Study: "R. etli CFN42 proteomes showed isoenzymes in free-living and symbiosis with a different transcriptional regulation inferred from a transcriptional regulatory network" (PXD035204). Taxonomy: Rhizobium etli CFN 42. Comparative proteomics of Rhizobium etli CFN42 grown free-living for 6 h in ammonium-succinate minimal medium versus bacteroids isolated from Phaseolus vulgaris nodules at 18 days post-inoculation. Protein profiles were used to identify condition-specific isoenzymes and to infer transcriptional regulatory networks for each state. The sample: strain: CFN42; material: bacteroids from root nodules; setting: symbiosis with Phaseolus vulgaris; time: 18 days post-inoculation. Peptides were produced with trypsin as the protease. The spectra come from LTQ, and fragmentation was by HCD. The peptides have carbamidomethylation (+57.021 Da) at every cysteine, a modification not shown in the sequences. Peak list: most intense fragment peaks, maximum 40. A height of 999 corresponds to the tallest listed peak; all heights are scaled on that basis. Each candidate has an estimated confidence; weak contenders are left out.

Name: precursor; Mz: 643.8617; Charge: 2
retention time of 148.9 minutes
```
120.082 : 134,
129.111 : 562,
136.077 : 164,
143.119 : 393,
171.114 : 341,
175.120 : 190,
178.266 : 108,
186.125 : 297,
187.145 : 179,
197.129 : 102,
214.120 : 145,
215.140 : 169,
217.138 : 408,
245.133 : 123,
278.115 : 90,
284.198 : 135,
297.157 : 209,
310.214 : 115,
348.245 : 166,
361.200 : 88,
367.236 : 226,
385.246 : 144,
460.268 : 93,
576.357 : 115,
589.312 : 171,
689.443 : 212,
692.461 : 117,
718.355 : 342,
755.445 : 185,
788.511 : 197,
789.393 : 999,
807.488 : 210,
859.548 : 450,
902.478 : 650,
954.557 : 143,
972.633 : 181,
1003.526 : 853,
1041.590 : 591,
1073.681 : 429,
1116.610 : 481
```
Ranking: {"AVLTLAEEVWR": "99%"}
Mods: none
Calculated mass: 1285.7030 Da
Precursor mass error: +4.5 ppm
Explained intensity: 51%
Bonds covered: 9 of 10
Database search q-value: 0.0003
Source protein: Replication-associated recombination protein A (RHE_CH01708, Q2K9I3)
Location: 209-219
Precursor neutral mass: 1285.709 Da
Assignments: 789.393 y6 | 1003.526 y8 | 902.478 y7 | 1116.610 y9 | 143.119 a2 | 718.355 y5 | 171.114 b2 | 367.236 b4-H2O | 175.120 y1 | 187.145 internal-LT-CO | 589.312 y4 | 215.140 internal-LT | 385.246 b4 | 284.198 b3 | 197.129 internal-LT-H2O | 460.268 y3 | 361.200 y2